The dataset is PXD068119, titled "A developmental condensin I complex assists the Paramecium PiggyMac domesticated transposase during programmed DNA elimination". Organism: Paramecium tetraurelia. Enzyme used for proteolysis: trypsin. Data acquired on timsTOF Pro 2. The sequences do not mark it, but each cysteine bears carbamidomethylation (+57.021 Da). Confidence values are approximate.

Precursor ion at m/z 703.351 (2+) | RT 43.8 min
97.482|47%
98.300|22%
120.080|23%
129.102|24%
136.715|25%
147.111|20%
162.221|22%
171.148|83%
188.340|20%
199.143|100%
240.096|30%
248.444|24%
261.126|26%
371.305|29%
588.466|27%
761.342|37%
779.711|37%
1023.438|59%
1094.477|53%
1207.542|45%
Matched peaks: 147.11 y1, 761.34 y7, 1023.44 y9, 1094.48 y10, 1207.54 y11, 199.14 b2, 129.10 y1-H2O, 171.15 a2, 120.08 immonium F
Match: VVIADFNQEAGDK
Match probability: 0.90
Molecular formula: C61H96N16O22; Theoretical neutral mass: 1404.6885 Da; Intensity explained: 59%; Bonds covered: 5 of 12; Species: Paramecium tetraurelia; Observed mass: 1404.687 Da